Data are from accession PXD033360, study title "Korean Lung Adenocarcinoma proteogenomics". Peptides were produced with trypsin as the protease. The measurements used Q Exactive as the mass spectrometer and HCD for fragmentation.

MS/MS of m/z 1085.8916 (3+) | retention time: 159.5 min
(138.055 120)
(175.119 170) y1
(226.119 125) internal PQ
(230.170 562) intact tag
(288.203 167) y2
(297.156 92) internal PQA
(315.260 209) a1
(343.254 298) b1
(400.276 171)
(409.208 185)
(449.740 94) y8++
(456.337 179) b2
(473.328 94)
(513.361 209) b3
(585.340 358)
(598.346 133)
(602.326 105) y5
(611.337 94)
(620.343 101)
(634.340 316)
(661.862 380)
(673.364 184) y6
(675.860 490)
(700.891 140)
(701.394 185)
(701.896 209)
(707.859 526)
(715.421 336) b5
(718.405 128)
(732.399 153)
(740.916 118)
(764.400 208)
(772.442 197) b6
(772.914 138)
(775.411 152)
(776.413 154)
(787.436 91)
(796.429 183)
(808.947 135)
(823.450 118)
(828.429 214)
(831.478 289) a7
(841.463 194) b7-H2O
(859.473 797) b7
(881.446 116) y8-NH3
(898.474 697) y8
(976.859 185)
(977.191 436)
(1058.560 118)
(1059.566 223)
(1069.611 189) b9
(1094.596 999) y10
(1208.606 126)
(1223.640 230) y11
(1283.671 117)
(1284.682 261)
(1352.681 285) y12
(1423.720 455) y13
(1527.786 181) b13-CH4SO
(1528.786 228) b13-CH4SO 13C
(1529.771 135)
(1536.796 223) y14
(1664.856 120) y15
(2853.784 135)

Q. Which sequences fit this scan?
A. (+229.16)-LLGSDGSPLM(+15.99)DM(+15.99)LQLAEEPVPQAGQELR [0.90]

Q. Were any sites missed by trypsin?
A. The peptide contains none.

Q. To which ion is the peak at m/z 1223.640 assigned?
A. m/z 1223.640 is labelled y11, which refers to the last 11 residues (EPVPQAGQELR), charge 1+.

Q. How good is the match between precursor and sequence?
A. The theoretical m/z is 1085.8861, which gives an error of +5.0 ppm.